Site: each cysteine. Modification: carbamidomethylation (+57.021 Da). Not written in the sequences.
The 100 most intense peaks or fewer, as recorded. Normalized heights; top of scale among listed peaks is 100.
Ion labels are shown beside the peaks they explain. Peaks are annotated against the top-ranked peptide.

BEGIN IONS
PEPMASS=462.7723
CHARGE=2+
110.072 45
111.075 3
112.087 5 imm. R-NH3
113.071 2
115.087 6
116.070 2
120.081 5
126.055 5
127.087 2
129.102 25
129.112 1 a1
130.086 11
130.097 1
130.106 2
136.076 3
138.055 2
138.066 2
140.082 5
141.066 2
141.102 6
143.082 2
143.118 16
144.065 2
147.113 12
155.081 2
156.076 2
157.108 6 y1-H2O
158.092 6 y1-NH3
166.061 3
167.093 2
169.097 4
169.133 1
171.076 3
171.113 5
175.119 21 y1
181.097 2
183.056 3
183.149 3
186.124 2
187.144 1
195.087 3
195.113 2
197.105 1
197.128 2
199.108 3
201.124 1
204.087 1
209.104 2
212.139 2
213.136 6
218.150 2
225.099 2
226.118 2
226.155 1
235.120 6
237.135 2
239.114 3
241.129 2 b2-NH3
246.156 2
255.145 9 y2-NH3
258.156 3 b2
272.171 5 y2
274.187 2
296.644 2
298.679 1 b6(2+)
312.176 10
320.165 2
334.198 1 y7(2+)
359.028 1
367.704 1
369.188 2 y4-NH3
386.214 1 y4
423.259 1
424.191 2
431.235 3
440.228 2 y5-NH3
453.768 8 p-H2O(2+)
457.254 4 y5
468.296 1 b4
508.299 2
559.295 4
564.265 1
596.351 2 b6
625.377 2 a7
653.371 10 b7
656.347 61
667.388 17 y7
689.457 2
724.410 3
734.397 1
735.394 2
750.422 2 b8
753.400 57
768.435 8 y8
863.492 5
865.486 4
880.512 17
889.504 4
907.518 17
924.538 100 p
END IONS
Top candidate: RTPIAGGPR
Reliability: 0.99
Theoretical neutral mass: 923.5301 Da
Matched intensity: 33%
Backbone bonds with an ion: 7 of 8
Order not fixed by the main ion series: P3-I4

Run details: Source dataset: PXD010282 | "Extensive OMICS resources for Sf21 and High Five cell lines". Organisms in this study: Spodoptera frugiperda and Trichoplusia ni. Experimental condition: strain: Sf21; material: cells; extract: tryptic peptides, high pH reversed-phase prefractionated; method: MaxQuant Andromeda peak list, HCD FTMS. The peptides result from digestion with trypsin. Multiply charged fragments may be listed at their singly charged m/z, since the data were charge-deconvoluted.